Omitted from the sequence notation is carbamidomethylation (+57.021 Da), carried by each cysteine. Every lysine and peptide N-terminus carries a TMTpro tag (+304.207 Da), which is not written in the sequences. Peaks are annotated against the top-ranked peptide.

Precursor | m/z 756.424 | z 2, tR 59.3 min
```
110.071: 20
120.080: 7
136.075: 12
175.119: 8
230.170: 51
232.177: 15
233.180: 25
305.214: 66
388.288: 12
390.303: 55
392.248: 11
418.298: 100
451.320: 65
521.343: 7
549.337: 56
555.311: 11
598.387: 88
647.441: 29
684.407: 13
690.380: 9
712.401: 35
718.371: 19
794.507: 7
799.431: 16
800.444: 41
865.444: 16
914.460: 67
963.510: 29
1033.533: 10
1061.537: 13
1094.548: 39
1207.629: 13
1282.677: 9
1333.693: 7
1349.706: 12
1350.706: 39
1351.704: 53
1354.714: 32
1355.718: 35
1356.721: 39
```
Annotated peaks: 451.320 [y1 +K], 598.387 [y2 +F], 800.444 [y4 +SD], 963.510 [y5 +Y], 1094.548 [y6 +M], 418.298 [b1 +I], 549.337 [b2 +M], 712.401 [b3 +Y], 799.431 [b4 +S], 914.460 [b5 +D], 1061.537 [b6 +F], 390.303 [a1], 521.343 [a2], 684.407 [a3], 1033.533 [a6], 120.080 [imm. F], 136.075 [imm. Y], 305.214 [whole tag]
Match: IMYSDFK
ID confidence: 0.99
Other contenders: none found
Modified residues: only the fixed ones | Elemental formula: C58[13C]14H112N10[15N]4O18S | Matched intensity: 60% | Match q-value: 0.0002 | From protein: GTP-binding protein 10 (GTPBP10, A4D1E9) | Protein positions: 190-196 | Species: Homo sapiens | Order not fixed by the main ion series: none

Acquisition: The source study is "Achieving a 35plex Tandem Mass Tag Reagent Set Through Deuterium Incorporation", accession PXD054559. Biological source: Homo sapiens. Sample details: material: cells. Proteolysis: trypsin. Fragmentation technique: HCD.